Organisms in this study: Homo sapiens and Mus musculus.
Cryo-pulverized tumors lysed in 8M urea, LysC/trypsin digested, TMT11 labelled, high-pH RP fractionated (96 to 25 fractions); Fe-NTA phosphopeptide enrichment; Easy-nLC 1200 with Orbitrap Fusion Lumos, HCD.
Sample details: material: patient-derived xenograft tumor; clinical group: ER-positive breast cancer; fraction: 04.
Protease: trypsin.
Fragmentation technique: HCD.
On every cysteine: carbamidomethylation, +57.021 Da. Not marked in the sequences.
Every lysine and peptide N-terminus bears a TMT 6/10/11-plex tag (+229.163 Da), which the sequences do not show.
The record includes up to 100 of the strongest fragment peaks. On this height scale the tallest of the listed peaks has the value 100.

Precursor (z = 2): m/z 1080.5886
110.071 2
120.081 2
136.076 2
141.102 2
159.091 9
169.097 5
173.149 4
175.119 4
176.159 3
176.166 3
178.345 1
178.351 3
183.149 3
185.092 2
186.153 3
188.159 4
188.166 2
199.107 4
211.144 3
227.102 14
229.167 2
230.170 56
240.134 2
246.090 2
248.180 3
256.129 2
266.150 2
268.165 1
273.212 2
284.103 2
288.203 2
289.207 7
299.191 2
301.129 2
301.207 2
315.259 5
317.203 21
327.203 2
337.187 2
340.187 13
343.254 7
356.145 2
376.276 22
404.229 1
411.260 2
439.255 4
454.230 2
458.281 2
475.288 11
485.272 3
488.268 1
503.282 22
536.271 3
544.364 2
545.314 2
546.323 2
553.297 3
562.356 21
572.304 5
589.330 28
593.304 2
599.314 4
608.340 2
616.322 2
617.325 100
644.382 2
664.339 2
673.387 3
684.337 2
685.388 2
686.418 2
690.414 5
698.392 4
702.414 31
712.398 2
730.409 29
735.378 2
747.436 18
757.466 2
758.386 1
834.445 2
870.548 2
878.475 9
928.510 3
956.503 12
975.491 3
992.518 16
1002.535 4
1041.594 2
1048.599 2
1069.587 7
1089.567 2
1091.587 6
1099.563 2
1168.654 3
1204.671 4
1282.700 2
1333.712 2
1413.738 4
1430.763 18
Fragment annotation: 376.28 -> y1+ +K, 562.36 -> y2+ +W, 690.41 -> y3+ +Q, 747.44 -> y4+ +G, 878.48 -> y5+ +M, 992.52 -> y6+ +N, 1091.59 -> y7+ +V, 1204.67 -> y8+ +L, 1333.71 -> y9+ +E, 1430.76 -> y10+ +P, 317.20 -> b1+ +S, 503.28 -> b2+ +W, 617.33 -> b3+ +N, 730.41 -> b4+ +I, 956.50 -> b6+ +PE, 1069.59 -> b7+ +L, 1168.65 -> b8+ +V, 1282.70 -> b9+ +N, 1413.74 -> b10+ +M, 673.39 -> y3-NH3+, 975.49 -> y6-NH3+, 485.27 -> b2-H2O+, 599.31 -> b3-H2O+, 712.40 -> b4-H2O+, 289.21 -> a1+, 475.29 -> a2+, 589.33 -> a3+, 702.41 -> a4+, 928.51 -> a6+, 1041.59 -> a7+, 183.15 -> int IP-CO, 199.11 -> int PE-CO, 211.14 -> int IP, 227.10 -> int PE, 246.09 -> int NM, 301.13 -> int WN, 327.20 -> int LVN, 340.19 -> int IPE, 439.26 -> int PELV, 454.23 -> int NIPE, 553.30 -> int PELVN, 684.34 -> int PELVNM, 159.09 -> immonium W, 230.17 -> whole tag
Top hit: SWNIPELVNMGQWK, 0.99
Molecular formula: C94[13C]8H156N22[15N]2O25S | Calculated mass: 2159.1603 Da | Explained intensity: 80% | Cleavages seen: 13 of 13 | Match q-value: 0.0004 | Protein's organism: Mus musculus | Cleavage: one end was not made by the enzyme